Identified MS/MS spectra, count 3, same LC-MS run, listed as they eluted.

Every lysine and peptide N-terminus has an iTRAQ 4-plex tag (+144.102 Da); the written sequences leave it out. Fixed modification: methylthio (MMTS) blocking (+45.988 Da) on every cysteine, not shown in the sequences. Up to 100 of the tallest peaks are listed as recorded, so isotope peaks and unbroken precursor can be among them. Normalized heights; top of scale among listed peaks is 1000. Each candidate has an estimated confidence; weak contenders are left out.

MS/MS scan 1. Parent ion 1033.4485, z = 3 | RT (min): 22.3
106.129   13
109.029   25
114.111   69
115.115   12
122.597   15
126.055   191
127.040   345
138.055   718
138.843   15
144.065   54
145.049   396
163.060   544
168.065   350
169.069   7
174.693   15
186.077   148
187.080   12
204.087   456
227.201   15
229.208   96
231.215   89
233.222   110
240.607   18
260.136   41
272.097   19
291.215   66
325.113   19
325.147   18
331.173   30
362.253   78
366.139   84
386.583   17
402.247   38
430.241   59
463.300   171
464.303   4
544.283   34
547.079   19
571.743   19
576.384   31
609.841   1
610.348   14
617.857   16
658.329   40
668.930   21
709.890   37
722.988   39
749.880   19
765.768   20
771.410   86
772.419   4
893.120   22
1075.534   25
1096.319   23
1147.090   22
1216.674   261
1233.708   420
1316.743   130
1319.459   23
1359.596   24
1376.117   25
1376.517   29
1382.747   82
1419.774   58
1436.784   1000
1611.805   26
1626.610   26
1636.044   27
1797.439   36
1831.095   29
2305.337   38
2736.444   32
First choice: DAVNN[Glycan:HexNAc2Hex9]ITAK
How sure: 90%
Other candidates: nothing close
Monoisotopic mass: 3097.3310 Da
Precursor neutral mass: 3097.324 Da
Peak assignments: 291.215 [y1], 362.253 [y2], 463.300 [y3], 576.384 [y4], 260.136 [b1], 331.173 [b2], 430.241 [b3], 544.283 [b4], 658.329 [b5], 771.410 [b6], 402.247 [a3], 138.055 [oxonium HexNAc fragment], 144.065 [oxonium HexNAc fragment], 168.065 [oxonium HexNAc-2H2O], 186.077 [oxonium HexNAc-H2O], 204.087 [oxonium HexNAc], 366.139 [oxonium HexHexNAc], 1233.708 [Y0], 1436.784 [Y1], 114.111 [reporter ion], 115.115 [reporter ion], 169.069 [oxonium HexNAc-2H2O 13C], 187.080 [oxonium HexNAc-H2O 13C], 464.303 [y3 13C], 772.419 [b6 13C]

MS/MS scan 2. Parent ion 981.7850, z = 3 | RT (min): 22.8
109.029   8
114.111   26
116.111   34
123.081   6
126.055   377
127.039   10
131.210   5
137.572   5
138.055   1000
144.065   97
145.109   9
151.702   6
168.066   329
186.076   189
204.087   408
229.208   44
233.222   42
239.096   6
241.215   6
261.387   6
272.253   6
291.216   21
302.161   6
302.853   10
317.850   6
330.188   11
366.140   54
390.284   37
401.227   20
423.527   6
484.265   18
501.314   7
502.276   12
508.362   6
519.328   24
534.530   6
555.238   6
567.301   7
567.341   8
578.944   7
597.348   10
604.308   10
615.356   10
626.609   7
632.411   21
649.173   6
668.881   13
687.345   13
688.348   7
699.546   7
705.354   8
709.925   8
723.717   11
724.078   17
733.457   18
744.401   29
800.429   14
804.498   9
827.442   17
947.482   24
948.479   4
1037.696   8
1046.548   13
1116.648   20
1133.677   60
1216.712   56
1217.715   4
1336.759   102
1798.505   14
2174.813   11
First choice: ANATIEVK, glycosylated (about 1810 Da of glycan, composition uncertain)
How sure: 90%
Other candidates: nothing close
Precursor neutral mass: 2942.333 Da
Peak assignments: 291.216 [y1], 390.284 [y2], 519.328 [y3], 632.411 [y4], 733.457 [y5], 330.188 [b2], 401.227 [b3], 502.276 [b4], 615.356 [b5], 744.401 [b6], 501.314 [y3-18], 484.265 [b4-18], 597.348 [b5-18], 138.055 [oxonium HexNAc fragment], 144.065 [oxonium HexNAc fragment], 168.066 [oxonium HexNAc-2H2O], 186.076 [oxonium HexNAc-H2O], 204.087 [oxonium HexNAc], 366.140 [oxonium HexHexNAc], 668.881 [Y1^2], 1133.677 [Y0], 1336.759 [Y1], 145.109 [cleaved tag], 114.111 [reporter ion], 116.111 [reporter ion]

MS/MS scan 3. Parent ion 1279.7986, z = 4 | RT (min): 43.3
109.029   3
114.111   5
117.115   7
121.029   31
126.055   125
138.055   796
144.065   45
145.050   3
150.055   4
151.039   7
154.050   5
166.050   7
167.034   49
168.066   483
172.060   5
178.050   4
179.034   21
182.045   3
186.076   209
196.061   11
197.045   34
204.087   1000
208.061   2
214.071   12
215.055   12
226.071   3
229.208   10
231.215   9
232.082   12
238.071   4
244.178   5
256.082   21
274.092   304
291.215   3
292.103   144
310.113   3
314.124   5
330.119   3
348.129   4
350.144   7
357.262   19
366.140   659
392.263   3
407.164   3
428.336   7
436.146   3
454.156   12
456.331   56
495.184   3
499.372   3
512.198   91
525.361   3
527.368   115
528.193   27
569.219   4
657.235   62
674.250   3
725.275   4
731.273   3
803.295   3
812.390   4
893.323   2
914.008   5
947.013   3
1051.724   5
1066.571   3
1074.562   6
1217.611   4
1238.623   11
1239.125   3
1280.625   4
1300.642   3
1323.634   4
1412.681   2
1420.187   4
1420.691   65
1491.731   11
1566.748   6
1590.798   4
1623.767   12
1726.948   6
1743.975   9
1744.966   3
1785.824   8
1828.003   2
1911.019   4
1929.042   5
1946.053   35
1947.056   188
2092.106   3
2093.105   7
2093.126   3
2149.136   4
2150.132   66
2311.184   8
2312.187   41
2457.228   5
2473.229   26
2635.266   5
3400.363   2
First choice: VLVAPPSEEAN[Glycan:HexNAc6Hex7Fuc1NeuAc3]TTK
How sure: 90%
Other candidates: nothing close
Monoisotopic mass: 5115.1560 Da
Precursor neutral mass: 5115.165 Da
Peak assignments: 357.262 [b2], 456.331 [b3], 527.368 [b4], 499.372 [a4], 138.055 [oxonium HexNAc fragment], 144.065 [oxonium HexNAc fragment], 168.066 [oxonium HexNAc-2H2O], 186.076 [oxonium HexNAc-H2O], 204.087 [oxonium HexNAc], 274.092 [oxonium NeuAc-H2O], 292.103 [oxonium NeuAc], 366.140 [oxonium HexHexNAc], 512.198 [oxonium HexHexNAcFuc], 528.193 [oxonium Hex2HexNAc], 657.235 [oxonium HexHexNAcNeuAc], 1947.056 [Y1], 2150.132 [Y2], 2312.187 [Y3], 114.111 [reporter ion], 117.115 [reporter ion]

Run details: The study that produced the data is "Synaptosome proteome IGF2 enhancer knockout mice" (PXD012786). Sample species: Mus musculus. An enhancer in the IGF2 locus found hypomethylated in neurons of people with major psychosis was deleted in mice to test its role in dopamine function. Striatal synaptosomes from wild-type and Igf2 enhancer knockout mice (two pools of three mice per genotype) were compared by iTRAQ 4-plex quantitative proteomics. Recorded for this sample: strain: 129S1 background; material: striatal synaptosomes; itraq channels: wild type and Igf2 enhancer knockout striatum pools. Digestion protease: trypsin. Mass spectrometer: Q Exactive.